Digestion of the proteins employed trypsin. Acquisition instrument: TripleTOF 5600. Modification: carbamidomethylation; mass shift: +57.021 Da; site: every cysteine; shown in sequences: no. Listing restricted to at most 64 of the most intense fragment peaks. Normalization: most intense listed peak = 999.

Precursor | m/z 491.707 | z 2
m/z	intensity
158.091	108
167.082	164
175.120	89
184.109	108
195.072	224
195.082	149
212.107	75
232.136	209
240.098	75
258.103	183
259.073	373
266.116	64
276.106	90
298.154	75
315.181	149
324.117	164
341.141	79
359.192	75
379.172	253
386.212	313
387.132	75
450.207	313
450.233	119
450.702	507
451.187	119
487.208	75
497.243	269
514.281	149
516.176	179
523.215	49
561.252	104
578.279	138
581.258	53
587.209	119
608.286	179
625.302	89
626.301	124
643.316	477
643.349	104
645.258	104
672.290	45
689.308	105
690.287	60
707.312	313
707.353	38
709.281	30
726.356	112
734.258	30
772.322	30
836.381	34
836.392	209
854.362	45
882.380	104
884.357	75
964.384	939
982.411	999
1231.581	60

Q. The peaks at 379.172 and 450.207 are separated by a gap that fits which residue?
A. That is a gap of 71.035, so it matches alanine (A) (residue mass 71.037).

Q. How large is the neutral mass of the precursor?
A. 981.399 Da, obtained as 2 × (m/z − 1.00728).

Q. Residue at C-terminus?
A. R, arginine.

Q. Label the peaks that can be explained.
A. y1-NH3 at 158.091, y1 at 175.120, y2 at 232.136, b2-NH3 at 259.073, b2 at 276.106, y3 at 379.172, y4-CH4SO at 386.212, b3-H2O at 387.132, y4 at 450.207, b4-NH3 at 516.176, y5-NH3 at 561.252, y5 at 578.279, b5-NH3 at 587.209, y6-CH4SO at 643.316, y6-H2O at 689.308, y6-NH3 at 690.287, y6 at 707.312, b6-NH3 at 734.258, y7 at 854.362, p at 982.411

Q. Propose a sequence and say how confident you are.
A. QM(ox)EQAM(ox)GR (99%)

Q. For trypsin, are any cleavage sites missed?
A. Missed sites: 0.